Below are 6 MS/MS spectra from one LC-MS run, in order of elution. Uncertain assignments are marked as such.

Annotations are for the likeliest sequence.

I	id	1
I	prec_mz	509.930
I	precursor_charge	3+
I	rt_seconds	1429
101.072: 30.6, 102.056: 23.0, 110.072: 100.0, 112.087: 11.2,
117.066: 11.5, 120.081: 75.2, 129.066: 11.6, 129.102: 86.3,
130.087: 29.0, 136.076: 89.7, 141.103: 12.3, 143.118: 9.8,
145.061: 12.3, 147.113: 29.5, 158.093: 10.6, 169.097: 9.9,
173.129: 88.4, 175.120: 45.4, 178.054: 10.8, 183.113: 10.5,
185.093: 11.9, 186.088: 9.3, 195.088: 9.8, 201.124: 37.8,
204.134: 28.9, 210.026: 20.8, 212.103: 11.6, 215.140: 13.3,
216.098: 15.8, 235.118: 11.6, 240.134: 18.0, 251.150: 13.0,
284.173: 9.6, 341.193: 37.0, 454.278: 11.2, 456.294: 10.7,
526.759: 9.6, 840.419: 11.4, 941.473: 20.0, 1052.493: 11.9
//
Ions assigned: 110.07 imm. H | 129.10 y1-H2O | 341.19 y3 | 101.07 imm. Q | 147.11 y1 | 130.09 y1-NH3 | 204.13 y2 | 102.06 imm. E | 941.47 y8 | 240.13 b3-H2O | 145.06 b2 | 1052.49 y9-NH3 | 117.07 a2 | 840.42 y7 | 454.28 y4 | 526.76 y9-NH3^2+
Top hit: GSISIQTEEQIHGK isolated at M+1
Estimated probability: 80%
Runners-up: GSISIQ(deam)TEEQIHGK, 10%
Deamidation and a 13C precursor both add about 1 Da.

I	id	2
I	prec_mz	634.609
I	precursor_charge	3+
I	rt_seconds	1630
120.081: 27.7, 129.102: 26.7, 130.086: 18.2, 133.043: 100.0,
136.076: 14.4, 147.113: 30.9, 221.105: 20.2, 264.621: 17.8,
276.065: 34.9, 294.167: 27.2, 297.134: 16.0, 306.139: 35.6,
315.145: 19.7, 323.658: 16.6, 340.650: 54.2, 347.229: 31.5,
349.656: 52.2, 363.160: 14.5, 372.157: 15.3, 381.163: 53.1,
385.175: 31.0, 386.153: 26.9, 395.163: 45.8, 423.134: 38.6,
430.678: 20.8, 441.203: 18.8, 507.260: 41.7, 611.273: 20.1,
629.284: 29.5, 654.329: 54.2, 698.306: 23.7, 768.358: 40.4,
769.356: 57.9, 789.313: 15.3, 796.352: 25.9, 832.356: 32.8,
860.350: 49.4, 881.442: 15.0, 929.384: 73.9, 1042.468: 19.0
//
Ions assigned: 133.04 imm. C(cam) | 929.38 y7 | 769.36 y6 | 654.33 y5 | 860.35 b7 | 395.16 b6^2+ | 507.26 y4 | 423.13 internal-C(cam)DF | 306.14 b5-H2O^2+ | 276.07 internal-C(cam)D | 832.36 a7 | 347.23 y3 | 147.11 y1 | 629.28 b5 | 120.08 imm. F | 294.17 b2 | 386.15 b6-H2O^2+ | 129.10 y1-H2O | 796.35 b7-CH4SO | 430.68 b7^2+ | 221.11 b3^2+ | 611.27 b5-H2O | 315.15 b5^2+ | 1042.47 y8 | 441.20 b3 | 130.09 y1-NH3 | 264.62 b4^2+ | 789.31 b6
Top hit: RHM(ox)STC(cam)ALC(cam)DFC(cam)SLK
Estimated probability: 99%

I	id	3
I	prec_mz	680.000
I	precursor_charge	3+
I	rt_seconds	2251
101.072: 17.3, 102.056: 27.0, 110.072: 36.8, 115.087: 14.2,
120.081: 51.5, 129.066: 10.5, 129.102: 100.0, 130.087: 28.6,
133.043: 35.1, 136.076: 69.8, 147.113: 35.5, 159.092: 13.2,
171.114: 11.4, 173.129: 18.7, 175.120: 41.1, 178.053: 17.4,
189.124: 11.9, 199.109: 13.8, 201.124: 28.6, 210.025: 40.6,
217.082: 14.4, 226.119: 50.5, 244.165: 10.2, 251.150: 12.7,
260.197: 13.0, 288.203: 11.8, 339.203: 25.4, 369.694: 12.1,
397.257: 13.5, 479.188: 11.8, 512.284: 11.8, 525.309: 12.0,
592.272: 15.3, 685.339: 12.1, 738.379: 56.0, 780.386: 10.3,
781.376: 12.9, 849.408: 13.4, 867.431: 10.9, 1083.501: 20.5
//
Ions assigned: 129.10 a2 | 738.38 y6 | 110.07 imm. H | 147.11 y1 | 133.04 imm. C(cam) | 130.09 y1-NH3 | 102.06 imm. E | 1083.50 y9 | 592.27 internal-PEDHI | 397.26 y3 | 849.41 y7-H2O | 260.20 y2 | 369.69 y6^2+ | 512.28 y4 | 479.19 internal-PEDH | 867.43 y7
Top hit: GVPQ(deam)LSVC(cam)LSEEPEDHIK
Estimated probability: 60%
Runners-up: GVPQLSVC(cam)LSEEPEDHIK isolated at M+1, 30%
Deamidation and a 13C precursor both add about 1 Da.

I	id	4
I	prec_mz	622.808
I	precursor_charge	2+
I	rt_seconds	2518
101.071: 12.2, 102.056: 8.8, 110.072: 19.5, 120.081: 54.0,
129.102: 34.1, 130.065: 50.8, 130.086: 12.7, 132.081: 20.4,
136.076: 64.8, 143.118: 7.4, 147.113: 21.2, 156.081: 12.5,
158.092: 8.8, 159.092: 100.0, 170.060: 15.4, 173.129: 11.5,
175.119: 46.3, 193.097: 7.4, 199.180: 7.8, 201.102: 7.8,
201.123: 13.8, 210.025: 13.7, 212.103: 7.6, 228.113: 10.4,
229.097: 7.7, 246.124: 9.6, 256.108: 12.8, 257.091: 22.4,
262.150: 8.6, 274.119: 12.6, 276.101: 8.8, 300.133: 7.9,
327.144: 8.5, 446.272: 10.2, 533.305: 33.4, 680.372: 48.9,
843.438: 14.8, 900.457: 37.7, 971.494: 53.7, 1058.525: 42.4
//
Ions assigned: 159.09 imm. W | 136.08 imm. Y | 120.08 imm. F | 971.49 y9 | 680.37 y6 | 175.12 y1 | 1058.53 y10 | 900.46 y8 | 533.31 y5 | 843.44 y7 | 201.12 internal-LS | 256.11 b2-H2O | 274.12 b2 | 173.13 internal-LS-CO | 446.27 y4 | 246.12 a2 | 158.09 y1-NH3 | 262.15 y2 | 327.14 b3-H2O
Top hit: WSAGYFSALSR
Estimated probability: 99%

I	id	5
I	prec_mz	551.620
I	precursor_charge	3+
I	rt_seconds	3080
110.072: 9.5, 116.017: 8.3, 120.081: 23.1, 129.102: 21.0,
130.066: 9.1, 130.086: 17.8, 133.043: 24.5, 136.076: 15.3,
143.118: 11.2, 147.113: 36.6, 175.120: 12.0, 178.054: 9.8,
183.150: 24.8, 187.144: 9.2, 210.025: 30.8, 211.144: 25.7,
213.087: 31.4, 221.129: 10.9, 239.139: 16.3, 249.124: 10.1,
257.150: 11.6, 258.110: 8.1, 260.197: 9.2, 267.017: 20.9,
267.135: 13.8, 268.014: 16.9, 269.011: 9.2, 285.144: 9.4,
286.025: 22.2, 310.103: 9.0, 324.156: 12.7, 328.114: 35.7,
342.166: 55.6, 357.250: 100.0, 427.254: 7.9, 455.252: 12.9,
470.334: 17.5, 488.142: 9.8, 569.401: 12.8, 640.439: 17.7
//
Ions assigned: 357.25 y3 | 342.17 b3 | 147.11 y1 | 328.11 internal-PDD | 213.09 internal-PD | 211.14 internal-IP | 183.15 internal-IP-CO | 133.04 imm. C(cam) | 129.10 y1-H2O | 130.09 y1-NH3 | 640.44 y6 | 470.33 y4 | 267.14 b2-H2O | 455.25 b4 | 569.40 y5 | 324.16 b3-H2O | 257.15 a2 | 488.14 internal-C(cam)PDD | 285.14 b2 | 260.20 y2 | 258.11 internal-DAA | 427.25 a4
Top hit: (ac)-ELGIC(cam)PDDAAVIPIK
Estimated probability: 90%

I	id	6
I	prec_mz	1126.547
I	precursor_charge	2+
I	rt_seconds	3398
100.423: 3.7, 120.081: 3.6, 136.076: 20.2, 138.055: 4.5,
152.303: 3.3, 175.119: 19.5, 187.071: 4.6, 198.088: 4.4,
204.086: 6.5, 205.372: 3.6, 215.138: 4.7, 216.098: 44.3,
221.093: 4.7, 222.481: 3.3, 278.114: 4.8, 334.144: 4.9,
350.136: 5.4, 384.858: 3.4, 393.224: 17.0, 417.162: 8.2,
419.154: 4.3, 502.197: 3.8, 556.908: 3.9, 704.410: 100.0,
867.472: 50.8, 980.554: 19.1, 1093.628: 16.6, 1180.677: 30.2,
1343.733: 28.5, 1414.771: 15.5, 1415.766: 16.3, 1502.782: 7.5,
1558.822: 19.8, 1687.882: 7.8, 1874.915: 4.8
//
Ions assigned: 704.41 y6 | 867.47 y7 | 216.10 b2 | 1180.68 y10 | 1343.73 y11 | 136.08 imm. Y | 1558.82 y14 | 175.12 y1 | 980.55 y8 | 393.22 y3 | 1093.63 y9 | 1415.77 y12 13C | 1414.77 y12 | 1687.88 y15 | 350.14 internal-YGE | 278.11 internal-NY | 215.14 internal-TI | 221.09 internal-YG | 187.07 internal-GE | 198.09 b2-H2O | 419.15 b4-NH3 | 120.08 imm. F
Top hit: TNYGEEGSAYSLLYPTIFAR
Estimated probability: 99%

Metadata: This one is from Homo sapiens. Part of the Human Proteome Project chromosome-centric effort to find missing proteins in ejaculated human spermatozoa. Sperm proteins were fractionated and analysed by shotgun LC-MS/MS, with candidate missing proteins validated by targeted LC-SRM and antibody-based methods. Sample details: material: ejaculated spermatozoa. Digestion: trypsin. For these spectra the fragmentation method was HCD.